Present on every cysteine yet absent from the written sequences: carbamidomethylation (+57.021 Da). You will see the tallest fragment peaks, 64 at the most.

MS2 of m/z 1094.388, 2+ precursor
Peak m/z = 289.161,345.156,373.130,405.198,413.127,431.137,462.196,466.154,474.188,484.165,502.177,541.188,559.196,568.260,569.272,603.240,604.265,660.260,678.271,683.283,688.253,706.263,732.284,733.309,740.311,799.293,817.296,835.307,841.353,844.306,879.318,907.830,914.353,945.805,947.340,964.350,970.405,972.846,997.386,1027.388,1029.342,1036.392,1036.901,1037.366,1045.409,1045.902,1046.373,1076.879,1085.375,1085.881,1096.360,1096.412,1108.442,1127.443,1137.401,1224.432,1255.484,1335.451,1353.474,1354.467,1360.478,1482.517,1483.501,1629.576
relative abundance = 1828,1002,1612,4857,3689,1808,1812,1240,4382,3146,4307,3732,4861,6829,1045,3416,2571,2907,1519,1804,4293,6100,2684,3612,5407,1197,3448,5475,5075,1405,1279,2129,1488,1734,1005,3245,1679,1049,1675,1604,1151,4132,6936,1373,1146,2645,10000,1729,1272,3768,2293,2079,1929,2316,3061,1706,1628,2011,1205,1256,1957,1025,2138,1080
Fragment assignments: 405.20 -> y3, 568.26 -> y4, 683.28 -> y5, 740.31 -> y6, 841.35 -> y7, 970.41 -> y8, 1137.40 -> y9, 1224.43 -> y10, 1353.47 -> y11, 1482.52 -> y12, 1629.58 -> y13, 879.32 -> y15++, 907.83 -> y16++, 431.14 -> b4, 502.18 -> b5, 559.20 -> b6, 706.26 -> b7, 835.31 -> b8, 964.35 -> b9, 1255.48 -> y11-H3PO4, 1335.45 -> y11-H2O, 413.13 -> b4-H2O, 484.17 -> b5-H2O, 541.19 -> b6-H2O, 688.25 -> b7-H2O, 817.30 -> b8-H2O, 678.27 -> a7, 1045.41 -> p-H3PO4++, 1085.38 -> p-H2O++, 1085.88 -> p-NH3++, 1045.90 -> p-H3PO4++ M+1, 1354.47 -> y11 M+1
Suggested sequence: EDEGAGFEESS[+79.9663]ETGDYEEK (prob. 0.80) / EDEGAGFEES[+79.9663]SETGDYEEK (prob. 0.20)
Taxon: Homo sapiens
Precursor neutral mass: 2186.761 Da

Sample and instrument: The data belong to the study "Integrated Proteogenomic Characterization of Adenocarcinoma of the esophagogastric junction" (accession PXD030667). Sampled organism(s): Homo sapiens. Proteolysis: trypsin. Instrument for these spectra: autoflex.